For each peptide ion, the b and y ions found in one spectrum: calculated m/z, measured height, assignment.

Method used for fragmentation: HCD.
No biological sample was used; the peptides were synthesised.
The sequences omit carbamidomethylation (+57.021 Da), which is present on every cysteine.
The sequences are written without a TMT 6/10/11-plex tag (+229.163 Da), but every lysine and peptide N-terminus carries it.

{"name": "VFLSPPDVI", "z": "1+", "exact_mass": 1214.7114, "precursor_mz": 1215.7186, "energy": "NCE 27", "mz_array": [329.239, 443.250, 476.307, 540.303, 589.391, 627.335, 676.423, 773.476, 887.487, 985.556, 1084.624], "intensity_array": [10, 2, 15, 72, 39, 6, 100, 2, 3, 25, 17], "label": ["b1", "y4", "b2", "y5", "b3", "y6", "b4", "b5", "y8", "b7", "b8"]}

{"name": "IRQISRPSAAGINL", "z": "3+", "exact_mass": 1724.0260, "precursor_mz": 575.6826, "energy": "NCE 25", "mz_array": [132.102, 246.145, 683.909, 740.451, 797.473], "intensity_array": [38, 75, 12, 100, 75], "label": ["y1", "y2", "b11(2+)", "b12(2+)", "b13(2+)"]}

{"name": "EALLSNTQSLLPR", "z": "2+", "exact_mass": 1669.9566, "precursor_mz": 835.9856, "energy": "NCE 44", "mz_array": [175.119, 272.172, 359.213, 385.256, 430.250, 543.334, 585.372, 656.418, 713.430, 743.450, 814.478, 857.493, 928.521, 958.541, 1015.553, 1128.637, 1312.758], "intensity_array": [35, 54, 100, 14, 87, 100, 14, 52, 12, 28, 11, 21, 13, 16, 25, 17, 21], "label": ["y1", "y2", "b1", "y3", "b2", "b3", "y5", "b4", "y6", "b5", "y7", "b6", "y8", "b7", "y9", "y10", "y12"]}